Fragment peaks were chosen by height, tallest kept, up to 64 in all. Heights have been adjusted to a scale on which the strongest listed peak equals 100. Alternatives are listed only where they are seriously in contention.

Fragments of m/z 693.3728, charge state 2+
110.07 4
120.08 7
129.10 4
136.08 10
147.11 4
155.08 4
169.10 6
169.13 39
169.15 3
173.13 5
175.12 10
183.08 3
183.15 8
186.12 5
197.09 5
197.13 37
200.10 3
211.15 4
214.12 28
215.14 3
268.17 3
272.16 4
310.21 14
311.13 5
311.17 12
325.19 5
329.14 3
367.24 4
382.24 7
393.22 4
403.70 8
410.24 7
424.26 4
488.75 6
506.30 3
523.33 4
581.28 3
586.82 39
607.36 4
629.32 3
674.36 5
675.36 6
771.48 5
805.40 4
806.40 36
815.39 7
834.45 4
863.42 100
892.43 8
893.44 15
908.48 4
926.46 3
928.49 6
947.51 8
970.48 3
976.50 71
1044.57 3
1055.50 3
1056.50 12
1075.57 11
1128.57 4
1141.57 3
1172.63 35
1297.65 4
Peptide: VNPVLGPQMFQR, confident
Modified residues: none | Molecular formula: C62H100N18O16S | Mass error: +1.8 ppm | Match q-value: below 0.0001 | Protein: Importin-11 (Ipo11, Q8K2V6) | Residues: 758-769 | Taxon: Mus musculus | Measured neutral mass: 1384.731 Da | Order not fixed by the main ion series: V1-N2, P7-Q8, M9-Q11
Fragment matches: Imm-F = 120.08 | int(GP) = 155.08 | int(PV-CO) = 169.13 | y1+ = 175.12 | a2+ = 186.12 | b2-NH3+ = 197.09 | int(PV) = 197.13 | b2+ = 214.12 | int(LGP) = 268.17 | int(PVL) = 310.21 | b3+ = 311.17 | int(PVLG) = 367.24 | a4+ = 382.24 | b4-NH3+ = 393.22 | y6++ = 403.70 | b4+ = 410.24 | int(NPVL) = 424.26 | y8++ = 488.75 | b5-NH3+ = 506.30 | b5+ = 523.33 | y4+ = 581.28 | y10++ = 586.82 | y6+ = 806.40 | y7+ = 863.42 | y8+ = 976.50 | y9+ = 1075.57 | y10+ = 1172.63

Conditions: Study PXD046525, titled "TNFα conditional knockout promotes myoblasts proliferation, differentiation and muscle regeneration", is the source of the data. Taxon: Mus musculus. Sample conditions: material: primary myoblasts; genotype: floxed control (Tnf flox); time: 2 days differentiation; extract: cytoplasmic protein fraction. The peptides result from digestion with trypsin. MS instrument: Orbitrap Exploris 480 | fragmentation: HCD.